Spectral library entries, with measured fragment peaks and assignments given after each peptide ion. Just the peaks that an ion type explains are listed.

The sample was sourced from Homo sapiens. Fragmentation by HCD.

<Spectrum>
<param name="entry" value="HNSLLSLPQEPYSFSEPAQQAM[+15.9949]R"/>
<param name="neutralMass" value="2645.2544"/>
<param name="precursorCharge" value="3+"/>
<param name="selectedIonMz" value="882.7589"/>
<mz_array>120.081 136.076 173.129 201.124 226.119 348.154 355.161 409.204 521.251 565.307 634.325 649.307 652.341 690.355 711.297 747.417 753.394 755.331 764.359 765.431 817.398 941.422 946.423 990.530 1033.467 1101.575 1119.580 1180.529 1527.673</mz_array>
<intensity_array>202 247 61 60 236 93 336 305 87 122 62 76 60 69 63 486 301 63 168 624 999 110 80 81 248 77 407 103 198</intensity_array>
<label>"imm(F)" "imm(Y)" "int. SL-CO" "int. SL" "int. PQ" "int. PYS" "int. PQE" "y7++" "y4+" "b5+" "b6-H2O+" "y5+" "b6+" "b12++" "int. PYSFSE" "b7-H2O+" "y7-CH4SO+" "y13-H2O++" "y13++" "b7+" "y7+" "y16++" "y8+" "b9+" "y9+" "b10-H2O+" "b10+" "y10+" "y13+"</label>
</Spectrum>
Match probability: 0.99

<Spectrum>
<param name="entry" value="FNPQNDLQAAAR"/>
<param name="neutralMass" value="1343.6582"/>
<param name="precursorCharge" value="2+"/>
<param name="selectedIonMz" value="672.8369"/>
<mz_array>120.081 175.119 198.124 226.119 229.130 234.124 245.092 246.156 262.119 317.194 340.162 342.145 388.231 455.190 470.207 487.231 499.262 516.290 533.770 542.282 568.274 584.249 629.374 696.333 699.278 726.397 744.401 812.363 841.419 858.444 968.492 969.479 986.502 1011.450 1065.542 1066.529 1083.555</mz_array>
<intensity_array>571 135 67 633 14 47 207 173 425 180 173 40 344 250 37 12 40 322 69 884 48 23 449 39 62 11 259 11 45 999 11 70 170 27 12 25 860</intensity_array>
<label>"imm(F)" "y1+" "int. PQ-CO" "int. PQ" "y2-NH3+" "a2+" "b2-NH3+" "y2+" "b2+" "y3+" "int. NPQ" "b3-NH3+" "y4+" "int. PQND" "b4-NH3+" "b4+" "y5-NH3+" "y5+" "y10-NH3++" "y10++" "int. PQNDL" "b5-NH3+" "y6+" "int. PQNDLQ" "b6-NH3+" "y7-H2O+" "y7+" "b7-NH3+" "y8-NH3+" "y8+" "y9-H2O+" "y9-NH3+" "y9+" "b9-NH3+" "y10-H2O+" "y10-NH3+" "y10+"</label>
</Spectrum>
Match probability: 0.99